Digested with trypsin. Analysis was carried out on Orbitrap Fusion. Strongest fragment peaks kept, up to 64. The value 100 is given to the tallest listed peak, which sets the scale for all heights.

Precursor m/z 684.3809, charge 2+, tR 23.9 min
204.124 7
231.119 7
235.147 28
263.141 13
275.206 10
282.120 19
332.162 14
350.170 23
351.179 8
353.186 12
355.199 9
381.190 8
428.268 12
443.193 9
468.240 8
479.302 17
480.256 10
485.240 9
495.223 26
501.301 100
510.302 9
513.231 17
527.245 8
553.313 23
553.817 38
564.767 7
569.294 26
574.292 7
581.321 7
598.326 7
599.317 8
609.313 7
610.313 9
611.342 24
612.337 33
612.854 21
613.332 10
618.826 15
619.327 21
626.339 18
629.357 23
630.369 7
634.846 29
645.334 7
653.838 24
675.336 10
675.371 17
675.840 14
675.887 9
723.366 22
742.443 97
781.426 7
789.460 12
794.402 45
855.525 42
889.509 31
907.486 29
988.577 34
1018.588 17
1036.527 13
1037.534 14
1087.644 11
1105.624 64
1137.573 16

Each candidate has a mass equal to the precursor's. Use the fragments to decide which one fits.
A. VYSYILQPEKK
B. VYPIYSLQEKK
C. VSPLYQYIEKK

Chosen: A (VYSYILQPEKK). How many b and y ions match? 13 for A, 6 for B and 2 for C.

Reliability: 0.99
Identified fragments: 275.206 = y2 | 501.301 = y4 | 629.357 = y5 | 742.443 = y6 | 855.525 = y7 | 428.268 = y7++ | 1018.588 = y8 | 1105.624 = y9 | 553.313 = y9++ | 634.846 = y10++ | 263.141 = b2 | 350.170 = b3 | 513.231 = b4 | 611.342 = y5-H2O | 612.337 = y5-NH3 | 626.339 = y10-NH3++ | 332.162 = b3-H2O | 495.223 = b4-H2O | 235.147 = a2 | 485.240 = a4 | 675.371 = parent-H2O++ | 468.240 = internal LQPE | 527.245 = internal YSYI